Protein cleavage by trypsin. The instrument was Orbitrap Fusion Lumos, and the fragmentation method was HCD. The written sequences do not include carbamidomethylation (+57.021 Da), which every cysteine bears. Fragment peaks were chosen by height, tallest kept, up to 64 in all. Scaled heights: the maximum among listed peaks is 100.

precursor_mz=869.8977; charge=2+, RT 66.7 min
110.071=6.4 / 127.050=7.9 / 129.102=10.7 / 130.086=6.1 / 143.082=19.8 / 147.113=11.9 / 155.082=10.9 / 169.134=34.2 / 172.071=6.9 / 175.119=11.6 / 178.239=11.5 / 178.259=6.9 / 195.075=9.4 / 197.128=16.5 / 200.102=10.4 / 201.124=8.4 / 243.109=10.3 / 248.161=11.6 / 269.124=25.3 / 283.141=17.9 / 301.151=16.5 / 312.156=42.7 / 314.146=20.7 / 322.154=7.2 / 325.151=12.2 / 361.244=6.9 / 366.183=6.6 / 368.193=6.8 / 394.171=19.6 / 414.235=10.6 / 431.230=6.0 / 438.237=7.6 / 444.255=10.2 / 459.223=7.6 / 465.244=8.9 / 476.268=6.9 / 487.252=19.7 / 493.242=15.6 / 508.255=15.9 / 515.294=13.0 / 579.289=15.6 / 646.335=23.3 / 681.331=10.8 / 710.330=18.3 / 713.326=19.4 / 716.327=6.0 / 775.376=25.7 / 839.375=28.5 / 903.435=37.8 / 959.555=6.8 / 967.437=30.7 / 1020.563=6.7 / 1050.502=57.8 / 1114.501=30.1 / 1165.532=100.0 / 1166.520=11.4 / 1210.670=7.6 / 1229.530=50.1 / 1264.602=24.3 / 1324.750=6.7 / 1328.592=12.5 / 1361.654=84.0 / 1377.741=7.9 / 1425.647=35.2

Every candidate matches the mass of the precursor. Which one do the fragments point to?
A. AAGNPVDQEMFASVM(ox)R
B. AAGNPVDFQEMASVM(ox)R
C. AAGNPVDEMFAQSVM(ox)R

B fits best. The b and y ion matches total 12 for A, 15 for B and 12 for C.

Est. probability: 99%
Explained peaks: {"b2": 143.082, "y1": 175.119, "b3": 200.102, "internal AGN": 243.109, "internal GNP": 269.124, "internal PVD": 312.156, "b4": 314.146, "y2": 322.154, "internal GNPV": 368.193, "b5-NH3": 394.171, "y4-CH4SO": 444.255, "internal PVDF": 459.223, "b6-NH3": 493.242, "y4": 508.255, "y5-CH4SO": 515.294, "y5": 579.289, "y6-CH4SO": 646.335, "y12-CH4SO 2+": 681.331, "y6": 710.330, "y12 2+": 713.326, "internal PVDFQE": 716.327, "y7-CH4SO": 775.376, "y7": 839.375, "y8-CH4SO": 903.435, "y8": 967.437, "y9-CH4SO": 1050.502, "y9": 1114.501, "y10-CH4SO": 1165.532, "y10": 1229.530, "y11-CH4SO": 1264.602, "y11": 1328.592, "y12-CH4SO": 1361.654, "y12": 1425.647}